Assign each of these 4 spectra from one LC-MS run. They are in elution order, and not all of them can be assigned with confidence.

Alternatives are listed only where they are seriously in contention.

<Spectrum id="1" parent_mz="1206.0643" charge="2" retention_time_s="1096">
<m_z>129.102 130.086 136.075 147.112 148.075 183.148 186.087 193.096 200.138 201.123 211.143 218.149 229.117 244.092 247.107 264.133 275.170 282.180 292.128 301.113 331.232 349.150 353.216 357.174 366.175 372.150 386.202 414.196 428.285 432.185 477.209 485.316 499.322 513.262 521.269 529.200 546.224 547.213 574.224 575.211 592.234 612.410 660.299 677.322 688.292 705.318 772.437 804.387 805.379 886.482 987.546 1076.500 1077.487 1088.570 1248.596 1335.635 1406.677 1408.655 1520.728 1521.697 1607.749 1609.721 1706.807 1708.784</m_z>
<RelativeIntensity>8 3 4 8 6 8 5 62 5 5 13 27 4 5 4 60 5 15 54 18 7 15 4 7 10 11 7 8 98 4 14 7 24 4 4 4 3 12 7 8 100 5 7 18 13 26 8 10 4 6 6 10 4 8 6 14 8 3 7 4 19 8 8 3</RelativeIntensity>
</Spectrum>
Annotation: y1 147.112, y2 218.149, y3 331.232, y4 428.285, y5 499.322, y6 612.410, y7 772.437, y8 886.482, y10 1088.570, y11 1248.596, y12 1335.635, y13 1406.677, y14 1520.728, y15 1607.749, y16 1706.807, b2 292.128, b3 349.150, b4 477.209, b5 592.234, b6 705.318, b7 804.387, b10 1076.500, y1-H2O 129.102, y1-NH3 130.086, y2-H2O 200.138, y2-NH3 201.123, b5-H2O 574.224, b5-NH3 575.211, b6-NH3 688.292, a1 193.096, a2 264.133, a6 677.322, int. PL-CO 183.148, int. GQ 186.087, int. PL 211.143, int. DI 229.117, int. QD 244.092, int. LAP 282.180, int. GQD 301.113, int. APLA 353.216, int. QDI 357.174, int. AGQD 372.150, int. GQDI 414.196, imm Y 136.075
What it could be:
* [Carbamidomethyl]-YAGQDIVSNASC[Carbamidomethyl]TTNC[Carbamidomethyl]LAPLAK [0.65]

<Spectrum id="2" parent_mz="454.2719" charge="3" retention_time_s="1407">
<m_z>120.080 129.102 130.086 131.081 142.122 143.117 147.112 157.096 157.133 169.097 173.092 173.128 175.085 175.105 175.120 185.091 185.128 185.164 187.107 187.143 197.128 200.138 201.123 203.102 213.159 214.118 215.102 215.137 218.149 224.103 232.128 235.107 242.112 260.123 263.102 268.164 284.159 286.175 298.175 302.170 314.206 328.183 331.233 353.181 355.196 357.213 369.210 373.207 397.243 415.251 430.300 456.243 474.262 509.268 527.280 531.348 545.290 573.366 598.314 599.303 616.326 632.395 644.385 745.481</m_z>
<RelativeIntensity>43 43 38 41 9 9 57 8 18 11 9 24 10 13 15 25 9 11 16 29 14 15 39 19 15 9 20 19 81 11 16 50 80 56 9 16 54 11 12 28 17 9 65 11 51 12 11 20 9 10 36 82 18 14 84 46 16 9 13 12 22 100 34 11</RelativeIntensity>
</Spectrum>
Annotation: y1 147.112, y2 218.149, y3 331.233, y4 430.300, y5 531.348, y6 632.395, y7 745.481, b2 260.123, b3 373.207, b5 545.290, b6 616.326, y1-H2O 129.102, y1-NH3 130.086, y2-H2O 200.138, y2-NH3 201.123, y3-NH3 314.206, b2-H2O 242.112, b3-H2O 355.196, b4-H2O 456.243, b5-H2O 527.280, b6-H2O 598.314, a1 131.081, a2 232.128, int. AI-CO 157.133, int. TA 173.092, int. TT-H2O 185.091, int. AI 185.128, int. VL-CO 185.164, int. TL-CO 187.143, int. TL-H2O 197.128, int. TT 203.102, int. VL 213.159, int. TL 215.137, int. LTA-H2O 268.164, int. TTV-H2O 284.159, int. LTA 286.175, int. TTV 302.170, int. LTAA 357.213, int. ITTV 415.251
What it could be:
* [Carbamidomethyl]-TTLTAAITTVLAK [0.75]

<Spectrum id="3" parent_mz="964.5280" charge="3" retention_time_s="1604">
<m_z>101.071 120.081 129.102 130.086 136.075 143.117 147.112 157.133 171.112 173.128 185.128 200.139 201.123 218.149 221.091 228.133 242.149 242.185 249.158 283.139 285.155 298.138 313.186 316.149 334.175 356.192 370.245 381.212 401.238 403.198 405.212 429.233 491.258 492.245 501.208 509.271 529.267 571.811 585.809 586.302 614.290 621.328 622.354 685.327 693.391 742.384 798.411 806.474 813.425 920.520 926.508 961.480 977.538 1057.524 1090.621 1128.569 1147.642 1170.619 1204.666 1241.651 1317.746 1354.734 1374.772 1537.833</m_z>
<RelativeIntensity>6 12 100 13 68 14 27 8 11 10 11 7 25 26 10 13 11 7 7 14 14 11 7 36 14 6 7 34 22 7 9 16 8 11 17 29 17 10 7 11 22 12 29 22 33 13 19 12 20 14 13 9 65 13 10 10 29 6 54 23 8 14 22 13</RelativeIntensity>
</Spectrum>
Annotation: y1 147.112, y2 218.149, y3 381.212, y4 509.271, y5 622.354, y6 693.391, y7 806.474, y8 920.520, y9 977.538, y10 1090.621, y11 1147.642, y12 1204.666, y13 1317.746, y14 1374.772, y15 1537.833, b2 201.123, b3 316.149, b4 429.233, b9 1057.524, b9^2 529.267, b10 1170.619, b10^2 585.809, b11 1241.651, b11^2 621.328, b12 1354.734, y1-H2O 129.102, y1-NH3 130.086, y2-H2O 200.139, y4-H2O 491.258, y4-NH3 492.245, b3-H2O 298.138, a2 173.128, a4 401.238, int. GL-CO 143.117, int. IA-CO 157.133, int. GL 171.112, int. IA 185.128, int. YG 221.091, int. NL 228.133, int. LQ 242.149, int. IK 242.185, int. PGQ 283.139, int. LGN 285.155, int. ALQ 313.186, int. IYG 334.175, int. GNLA 356.192, int. W[Dioxidation]IA 403.198, int. LQY 405.212, int. PGQW[Dioxidation] 501.208, int. PGQW[Dioxidation]I 614.290, int. PGQW[Dioxidation]IA 685.327, imm Q 101.071, imm Y 136.075
What it could be:
* ISDIKPGQW[Dioxidation]IAIYGLGGLGNLALQYAK [0.85]
Residues the ladder does not order: I1-S2, K5-W9

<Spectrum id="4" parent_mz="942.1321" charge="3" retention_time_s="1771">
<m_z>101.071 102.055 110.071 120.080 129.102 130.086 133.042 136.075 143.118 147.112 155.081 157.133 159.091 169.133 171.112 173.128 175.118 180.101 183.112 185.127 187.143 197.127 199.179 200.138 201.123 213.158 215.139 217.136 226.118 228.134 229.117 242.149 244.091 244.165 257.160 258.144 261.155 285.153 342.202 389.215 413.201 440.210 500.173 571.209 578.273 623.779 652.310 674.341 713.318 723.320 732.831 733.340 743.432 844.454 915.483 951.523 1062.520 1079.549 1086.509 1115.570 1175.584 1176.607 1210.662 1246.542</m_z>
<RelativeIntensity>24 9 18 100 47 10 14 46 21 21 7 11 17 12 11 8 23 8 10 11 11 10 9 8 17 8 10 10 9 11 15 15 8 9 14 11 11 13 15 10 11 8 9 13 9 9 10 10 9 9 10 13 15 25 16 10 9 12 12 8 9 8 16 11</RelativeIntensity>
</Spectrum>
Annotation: y1 147.112, y2 261.155, y3 389.215, y6 674.341, y8 844.454, y9 915.483, y10 1062.520, b7 713.318, b10 1086.509, b11 1246.542, y1-H2O 129.102, y1-NH3 130.086, y22-NH3^2 1175.584, a2 217.136, int. AGL 242.149, imm Q 101.071, imm F 120.080, imm C(cam) 133.042, imm Y 136.075
What it could be:
* FPDPAANPYLC[Carbamidomethyl]FAALLM[Oxidation]AGLDGIQNK at M+1 [0.90]
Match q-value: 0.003; Residues the ladder does not order: F1-N7, P8-L10, F12-L16, G19-L20, D21-I23

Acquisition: The protease here was trypsin. These are HCD spectra acquired on Q Exactive HF.